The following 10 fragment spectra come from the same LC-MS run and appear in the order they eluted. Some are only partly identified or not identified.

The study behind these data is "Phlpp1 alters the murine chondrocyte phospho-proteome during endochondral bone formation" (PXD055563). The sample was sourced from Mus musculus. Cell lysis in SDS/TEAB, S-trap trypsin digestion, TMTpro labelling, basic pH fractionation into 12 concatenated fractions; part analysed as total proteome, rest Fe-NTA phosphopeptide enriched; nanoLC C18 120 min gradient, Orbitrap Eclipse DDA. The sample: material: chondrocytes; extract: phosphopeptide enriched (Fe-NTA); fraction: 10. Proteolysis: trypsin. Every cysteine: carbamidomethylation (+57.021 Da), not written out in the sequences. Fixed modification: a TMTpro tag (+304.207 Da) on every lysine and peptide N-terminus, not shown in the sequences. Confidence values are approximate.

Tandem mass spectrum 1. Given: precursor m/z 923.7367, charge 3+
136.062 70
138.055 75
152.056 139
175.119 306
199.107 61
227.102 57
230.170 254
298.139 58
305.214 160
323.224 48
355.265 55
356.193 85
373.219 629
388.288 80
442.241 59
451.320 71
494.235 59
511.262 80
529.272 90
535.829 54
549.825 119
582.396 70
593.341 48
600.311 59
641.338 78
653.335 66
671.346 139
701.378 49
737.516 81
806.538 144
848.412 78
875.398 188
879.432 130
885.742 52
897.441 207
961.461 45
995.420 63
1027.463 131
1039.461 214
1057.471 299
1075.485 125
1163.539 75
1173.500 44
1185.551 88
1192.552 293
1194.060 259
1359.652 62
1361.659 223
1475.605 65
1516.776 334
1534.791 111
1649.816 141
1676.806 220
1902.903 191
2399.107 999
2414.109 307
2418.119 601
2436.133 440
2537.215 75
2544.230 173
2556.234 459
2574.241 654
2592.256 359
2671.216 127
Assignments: y3 373.219; b8-H3PO4 1516.776; y1 175.119; y10-H3PO4 1057.471; b9-H3PO4 1676.806; y9-H3PO4 897.441; b11-H3PO4 1902.903; cleaved tag 305.214; b2-H3PO4 806.538; y7-H3PO4 671.346; b12-H2O++ 1027.463; b4-H3PO4++ 549.825; y5-H3PO4 529.272; y3-NH3 356.193; b1 737.516; y14-H3PO4 1475.605; y9 995.420; y4-H3PO4 442.241; y6-H3PO4 600.311; int(PEA) 298.139; b7-H3PO4++ 701.378; b5-H3PO4++ 593.341
Top hit: KS[+79.9663]YESSEDCPEAASS[+79.9663]PTR (fairly high, 95%)
Share of listed intensity explained: 32%; Neutral mass: 2768.188 Da

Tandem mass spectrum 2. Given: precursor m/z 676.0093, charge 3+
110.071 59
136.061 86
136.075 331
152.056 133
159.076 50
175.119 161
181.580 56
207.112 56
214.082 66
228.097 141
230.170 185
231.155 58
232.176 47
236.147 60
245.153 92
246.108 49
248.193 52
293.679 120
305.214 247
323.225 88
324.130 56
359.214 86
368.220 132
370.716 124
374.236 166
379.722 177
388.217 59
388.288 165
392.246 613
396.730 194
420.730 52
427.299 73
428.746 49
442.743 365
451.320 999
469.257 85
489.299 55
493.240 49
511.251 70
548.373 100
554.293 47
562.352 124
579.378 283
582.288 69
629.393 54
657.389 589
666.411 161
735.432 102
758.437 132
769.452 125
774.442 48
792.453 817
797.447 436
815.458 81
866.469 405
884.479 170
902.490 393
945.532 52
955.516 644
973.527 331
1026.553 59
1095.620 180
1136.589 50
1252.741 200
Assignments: y1 451.320; y5-H3PO4 792.453; b8-H2O 955.516; b1 392.246; b4 657.389; b6-H2O 797.447; b7 902.490; imm Y 136.075; b8 973.527; y2 579.378; cleaved tag 305.214; y5-H3PO4++ 396.730; b7-H2O 884.479; y3 666.411; int(TGS-H2O) 228.097; y4-H3PO4++ 368.220; b5 758.437; y2-NH3 562.352; y4-H3PO4 735.432; b6 815.458; int(PPATGS) 511.251; y7-H3PO4 1026.553; b2 489.299; a4 629.393; a8 945.532; int(TG) 159.076; b9 1136.589; int(TGS) 246.108
Top hit: SPPATGSAYGS[+79.9663]SQK (high, 98%)
Share of listed intensity explained: 65%; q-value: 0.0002; Neutral mass: 2025.006 Da

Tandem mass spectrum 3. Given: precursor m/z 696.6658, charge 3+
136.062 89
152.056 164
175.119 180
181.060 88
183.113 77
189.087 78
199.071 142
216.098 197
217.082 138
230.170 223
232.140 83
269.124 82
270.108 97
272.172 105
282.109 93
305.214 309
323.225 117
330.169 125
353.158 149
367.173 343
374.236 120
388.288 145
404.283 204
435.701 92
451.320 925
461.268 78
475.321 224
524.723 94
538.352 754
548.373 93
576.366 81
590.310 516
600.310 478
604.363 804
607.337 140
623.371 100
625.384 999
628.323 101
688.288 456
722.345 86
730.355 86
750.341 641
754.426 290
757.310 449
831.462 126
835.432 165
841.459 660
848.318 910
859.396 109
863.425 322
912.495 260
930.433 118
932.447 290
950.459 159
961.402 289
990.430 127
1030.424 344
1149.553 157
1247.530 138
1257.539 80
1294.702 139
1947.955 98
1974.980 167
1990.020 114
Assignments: y3 625.384; y1 451.320; b4 848.318; y2 538.352; y5 841.459; b4-H3PO4 750.341; b3-H3PO4 590.310; b3 688.288; b6-H2O 1030.424; b5-H3PO4 863.425; cleaved tag 305.214; y4 754.426; b5 961.402; y6 912.495; int(SQ) 216.098; b6-H3PO4 950.459; b8-H3PO4 1149.553; int(SE-H2O) 199.071; b8 1247.530; int(SE) 217.082; int(SE-CO) 189.087; b2-H3PO4 461.268
Top hit: S[+79.9663]SECLSQASESSK (medium, 70%); or SS[+79.9663]ECLSQASESSK (very low, 25%)
These differ only in where the modification sits.
Neutral mass: 2086.976 Da

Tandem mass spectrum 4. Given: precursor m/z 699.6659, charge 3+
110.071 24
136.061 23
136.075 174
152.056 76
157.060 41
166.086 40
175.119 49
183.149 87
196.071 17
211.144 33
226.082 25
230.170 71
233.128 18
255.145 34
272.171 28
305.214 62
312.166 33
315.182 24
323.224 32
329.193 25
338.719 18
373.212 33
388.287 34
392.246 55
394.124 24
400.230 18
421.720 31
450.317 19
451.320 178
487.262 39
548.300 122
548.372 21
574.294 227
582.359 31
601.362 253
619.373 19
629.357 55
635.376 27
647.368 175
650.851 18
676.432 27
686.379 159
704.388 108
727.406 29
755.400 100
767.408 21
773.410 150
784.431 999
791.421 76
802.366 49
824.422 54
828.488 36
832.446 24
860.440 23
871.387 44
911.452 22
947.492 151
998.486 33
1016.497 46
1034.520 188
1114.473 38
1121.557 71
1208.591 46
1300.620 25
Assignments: y8 784.431; y6 574.294; y10 1034.520; b4-H3PO4 647.368; imm Y 136.075; y9 947.492; b3-H3PO4 548.300; b5-H3PO4 704.388; int(PI-CO) 183.149; b6-H3PO4 791.421; y11 1121.557; cleaved tag 305.214; b1 392.246; y1 175.119; b5 802.366; y12 1208.591; b6-H2O 871.387; y5 487.262; y2-NH3 255.145; y3-NH3 312.166; int(PI) 211.144; y2 272.171; y3 329.193; y8-NH3 767.408; y4 400.230
Top hit: SSS[+79.9663]VGSSSSYPISSAGPR (medium, 65%); or SS[+79.9663]SVGSSSSYPISSAGPR (very low, 30%)
These differ only in where the modification sits.
Neutral mass: 2095.976 Da

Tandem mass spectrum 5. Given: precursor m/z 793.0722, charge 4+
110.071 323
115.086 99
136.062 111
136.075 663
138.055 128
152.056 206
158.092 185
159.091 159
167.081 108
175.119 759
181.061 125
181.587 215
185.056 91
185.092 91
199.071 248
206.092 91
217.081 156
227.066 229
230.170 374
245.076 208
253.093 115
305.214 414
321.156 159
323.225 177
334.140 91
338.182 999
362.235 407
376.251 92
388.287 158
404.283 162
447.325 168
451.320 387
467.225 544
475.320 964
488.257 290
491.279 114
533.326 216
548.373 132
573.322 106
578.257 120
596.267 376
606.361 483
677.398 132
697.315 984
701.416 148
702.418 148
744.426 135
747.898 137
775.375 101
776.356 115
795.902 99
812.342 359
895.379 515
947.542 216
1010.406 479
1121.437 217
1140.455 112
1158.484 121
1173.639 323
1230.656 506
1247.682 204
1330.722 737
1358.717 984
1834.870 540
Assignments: y2 338.182; b11 1358.717; y5 697.315; b2 475.320; y1 175.119; a11 1330.722; imm Y 136.075; y3 467.225; b15-H3PO4 1834.870; y7-H3PO4 895.379; b10 1230.656; b3 606.361; y8-H3PO4 1010.406; cleaved tag 305.214; b1 362.235; y4 596.267; y6 812.342; b9 1173.639; int(DT-H2O) 199.071; int(ED-H2O) 227.066; b7 947.542; int(ED) 245.076; y1-NH3 158.092; a2 447.325; y2-NH3 321.156; int(DT) 217.081; b4 677.398; y4-H2O 578.257; b13-H3PO4++ 795.902
Top hit: GLMAGGRPEGQYS[+79.9663]EDEDT[+79.9663]DTEEYR (high, 98%)
Share of listed intensity explained: 70%; Neutral mass: 3168.260 Da

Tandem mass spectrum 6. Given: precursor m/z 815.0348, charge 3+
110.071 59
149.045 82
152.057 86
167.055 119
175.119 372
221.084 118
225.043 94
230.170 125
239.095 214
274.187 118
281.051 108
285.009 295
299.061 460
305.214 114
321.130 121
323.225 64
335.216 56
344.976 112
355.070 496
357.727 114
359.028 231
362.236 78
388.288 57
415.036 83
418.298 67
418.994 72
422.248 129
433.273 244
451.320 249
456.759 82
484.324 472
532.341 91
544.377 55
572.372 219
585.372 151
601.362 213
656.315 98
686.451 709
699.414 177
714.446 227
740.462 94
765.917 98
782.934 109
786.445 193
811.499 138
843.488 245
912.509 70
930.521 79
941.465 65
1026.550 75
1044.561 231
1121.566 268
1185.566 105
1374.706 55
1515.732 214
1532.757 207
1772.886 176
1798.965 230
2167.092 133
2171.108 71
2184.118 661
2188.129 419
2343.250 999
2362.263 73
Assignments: y4 484.324; y1 175.119; b5-H3PO4 843.488; b1 433.273; b7-H3PO4 1044.561; b4-H3PO4 714.446; b3-H3PO4 601.362; y7 786.445; y6 699.414; y5 585.372; y2 274.187; cleaved tag 305.214; b2 532.341; b6-H3PO4 930.521; b5 941.465
Top hit: QVS[+79.9663]LESNS[+79.9663]SM[+15.9949]NSNTPLVR (low, 50%); or QVS[+79.9663]LESNSS[+79.9663]M[+15.9949]NSNTPLVR (low, 45%)
These differ only in where the modification sits.
Neutral mass: 2442.083 Da

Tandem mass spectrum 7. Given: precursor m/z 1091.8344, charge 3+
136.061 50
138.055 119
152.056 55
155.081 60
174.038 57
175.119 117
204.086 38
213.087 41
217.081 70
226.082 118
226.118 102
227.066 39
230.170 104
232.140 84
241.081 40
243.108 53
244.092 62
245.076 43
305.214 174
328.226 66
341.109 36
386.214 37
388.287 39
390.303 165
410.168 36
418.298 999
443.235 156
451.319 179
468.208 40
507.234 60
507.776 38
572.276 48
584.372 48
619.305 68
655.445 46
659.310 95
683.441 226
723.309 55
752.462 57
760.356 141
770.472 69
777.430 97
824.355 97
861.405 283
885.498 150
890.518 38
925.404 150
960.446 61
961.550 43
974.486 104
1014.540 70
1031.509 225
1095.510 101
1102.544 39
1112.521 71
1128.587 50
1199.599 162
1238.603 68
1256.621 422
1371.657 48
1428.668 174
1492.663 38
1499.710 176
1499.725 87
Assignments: b1 418.298; y14-CH4SO 1256.621; y9-CH4SO 861.405; b4-H3PO4 683.441; y11-CH4SO 1031.509; y17-CH4SO 1499.710; cleaved tag 305.214; y16-CH4SO 1428.668; a1 390.303; y13-CH4SO 1199.599; y5-CH4SO 443.235; y9 925.404; b6-H3PO4 885.498; y8-CH4SO 760.356; y1 175.119; y10-CH4SO 974.486; int(GPA) 226.118; y11 1095.510; y8 824.355; y7-CH4SO 659.310; b11-H3PO4 1499.725; y2 232.140; b7 1112.521; b7-H3PO4 1014.540; b5-H3PO4 770.472; int(AGD) 244.092; y5 507.234; y7 723.309; b8-H3PO4 1128.587; y6-CH4SO 572.276; b3-H3PO4 584.372; y15-CH4SO 1371.657; y12-CH4SO 1102.544; y16 1492.663; y4-CH4SO 386.214
Top hit: LPS[+79.9663]VSDENENQLAGDGPAGLTTSEGAM[+15.9949]GR (fairly high, 85%); or LPSVS[+79.9663]DENENQLAGDGPAGLTTSEGAM[+15.9949]GR (very low, 15%)
These differ only in where the modification sits.
Share of listed intensity explained: 74%; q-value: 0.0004; Neutral mass: 3272.481 Da

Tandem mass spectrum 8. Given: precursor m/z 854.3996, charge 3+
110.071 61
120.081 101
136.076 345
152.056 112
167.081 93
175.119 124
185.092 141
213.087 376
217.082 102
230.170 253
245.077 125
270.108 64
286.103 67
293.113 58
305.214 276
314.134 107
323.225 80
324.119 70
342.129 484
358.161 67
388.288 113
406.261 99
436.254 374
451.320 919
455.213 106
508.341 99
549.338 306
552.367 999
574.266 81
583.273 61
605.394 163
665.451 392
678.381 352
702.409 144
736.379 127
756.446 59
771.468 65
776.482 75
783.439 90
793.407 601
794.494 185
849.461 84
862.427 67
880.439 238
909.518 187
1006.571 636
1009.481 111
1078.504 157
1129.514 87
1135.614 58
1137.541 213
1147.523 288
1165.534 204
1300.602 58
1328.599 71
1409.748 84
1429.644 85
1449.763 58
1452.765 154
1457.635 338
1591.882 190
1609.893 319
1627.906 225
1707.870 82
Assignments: y2 552.367; y1 451.320; y6 1006.571; b4 793.407; int(EPD) 342.129; y3 665.451; int(PD) 213.087; b1 436.254; b3 678.381; imm Y 136.076; b10-H3PO4 1457.635; b2 549.338; cleaved tag 305.214; b5 880.439; b8-H3PO4 1165.534; y5 909.518; y4 794.494; b7-H3PO4 1078.504; int(PD-CO) 185.092; int(ED) 245.077; b6 1009.481; int(PDEL) 455.213; int(SE) 217.082; y4-H2O 776.482; b9-H3PO4 1328.599; int(EPD-H2O) 324.119; int(LED) 358.161; b5-H2O 862.427; y7 1135.614; int(YE) 293.113
Top hit: MLEDSES[+79.9663]SYEPDELTK (fairly high, 85%); or MLEDSESS[+79.9663]YEPDELTK (very low, 10%)
These differ only in where the modification sits.
Share of listed intensity explained: 67%; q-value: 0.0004; Neutral mass: 2560.177 Da

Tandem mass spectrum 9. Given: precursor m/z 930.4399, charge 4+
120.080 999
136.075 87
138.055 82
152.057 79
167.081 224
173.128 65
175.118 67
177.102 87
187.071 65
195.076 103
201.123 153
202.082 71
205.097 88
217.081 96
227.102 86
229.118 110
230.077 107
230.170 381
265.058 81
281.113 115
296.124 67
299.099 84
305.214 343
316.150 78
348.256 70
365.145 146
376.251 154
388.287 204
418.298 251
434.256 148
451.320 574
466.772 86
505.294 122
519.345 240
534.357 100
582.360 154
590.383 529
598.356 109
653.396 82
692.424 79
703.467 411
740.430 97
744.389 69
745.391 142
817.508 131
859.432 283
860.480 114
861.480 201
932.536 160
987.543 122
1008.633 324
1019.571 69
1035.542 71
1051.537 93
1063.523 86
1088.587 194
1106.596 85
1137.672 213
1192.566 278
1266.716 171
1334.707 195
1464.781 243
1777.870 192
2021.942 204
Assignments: y1 451.320; b3 590.383; b4 703.467; cleaved tag 305.214; b1 418.298; b2 519.345; b10 1334.707; b8-H2O 1088.587; b6 932.536; y2 582.360; b5 817.508; y4 740.430; b8 1106.596; y3 653.396; int(SLD) 316.150; b7 1019.571
Top hit: LTALNDSSLDLSM[+15.9949]DSDNSMSVPS[+79.9663]PTSAMK (very low, 25%); or LTALNDSSLDLS[+79.9663]MDSDNSM[+15.9949]SVPSPTSAMK (very low, 10%); or LTALNDSSLDLS[+79.9663]M[+15.9949]DSDNSMSVPSPTSAMK (very low, 10%); or LTALNDSSLDLSM[+15.9949]DSDNSMS[+79.9663]VPSPTSAMK (very low, 10%)
These differ only in where the modification sits.
Neutral mass: 3717.730 Da

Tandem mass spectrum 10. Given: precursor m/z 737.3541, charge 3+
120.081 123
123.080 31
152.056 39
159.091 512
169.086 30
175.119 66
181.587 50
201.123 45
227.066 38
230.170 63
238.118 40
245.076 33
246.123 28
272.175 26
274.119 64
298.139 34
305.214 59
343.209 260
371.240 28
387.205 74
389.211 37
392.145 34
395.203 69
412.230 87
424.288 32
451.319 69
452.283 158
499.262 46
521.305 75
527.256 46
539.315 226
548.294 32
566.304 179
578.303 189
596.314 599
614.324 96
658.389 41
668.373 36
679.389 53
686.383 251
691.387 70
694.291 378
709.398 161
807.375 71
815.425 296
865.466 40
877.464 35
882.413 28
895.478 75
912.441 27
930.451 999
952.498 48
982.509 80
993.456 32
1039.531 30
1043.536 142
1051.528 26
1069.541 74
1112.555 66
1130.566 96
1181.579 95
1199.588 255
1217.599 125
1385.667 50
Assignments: b5 930.451; y6-H3PO4 596.314; imm W 159.091; y6 694.291; b4 815.425; y3 343.209; b8-H2O 1199.588; b3 686.383; b2 539.315; y7-H3PO4 709.398; b1 452.283; b6 1043.536; b8 1217.599; imm F 120.081; b7 1130.566; y4-H3PO4 412.230; y9-H3PO4 982.509; b2-H2O 521.305; y8-H3PO4 895.478; int(SWL) 387.205; y10-H3PO4 1069.541; y7 807.375; y1 175.119; b7-H2O 1112.555; int(SW) 274.119; cleaved tag 305.214; b9-H2O 1385.667; y5-H3PO4 499.262; int(LS) 201.123; a3 658.389; int(ED-H2O) 227.066; b3-H2O 668.373; int(FED) 392.145; int(ED) 245.076; y8 993.456; a1 424.288; int(SW-CO) 246.123; b5-H2O 912.441
Top hit: FSFEDLSSWLPSS[+79.9663]PAR (fairly high, 95%)
Share of listed intensity explained: 80%; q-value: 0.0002; Neutral mass: 2209.040 Da